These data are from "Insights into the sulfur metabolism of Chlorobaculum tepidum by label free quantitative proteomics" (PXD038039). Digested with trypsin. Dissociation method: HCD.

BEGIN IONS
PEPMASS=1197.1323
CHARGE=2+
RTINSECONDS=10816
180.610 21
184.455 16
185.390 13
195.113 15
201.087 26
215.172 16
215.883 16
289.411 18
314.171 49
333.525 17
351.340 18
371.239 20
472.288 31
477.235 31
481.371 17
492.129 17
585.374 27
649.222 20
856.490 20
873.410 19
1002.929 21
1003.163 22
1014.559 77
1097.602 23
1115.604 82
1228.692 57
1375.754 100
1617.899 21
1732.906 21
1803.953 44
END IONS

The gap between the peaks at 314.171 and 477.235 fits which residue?
The spacing comes out at 163.064. That corresponds to tyrosine (Y), residue mass 163.063.

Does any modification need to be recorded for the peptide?
No, there is none to report.

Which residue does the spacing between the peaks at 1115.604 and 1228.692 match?
Observed 113.088, residue mass 113.084, matched to leucine or isoleucine (L/I).

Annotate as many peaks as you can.
371.239,y3
472.288,y4
585.374,y5
856.490,y8
1014.559,y10
1115.604,y11
1228.692,y12
1375.754,y13
1617.899,y15
1732.906,y16
1803.953,y17
201.087,b2
314.171,b3
477.235,b4
1097.602,y11-18

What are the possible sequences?
1) EALYIADEIFLTGTAAEITPVR, high, 99%

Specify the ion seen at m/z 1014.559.
For m/z 1014.559, the assignment is y10: the last 10 residues (GTAAEITPVR), charge 1+.

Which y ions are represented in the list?
y3, y4, y5, y8, y10, y11, y12, y13, y15, y16 and y17.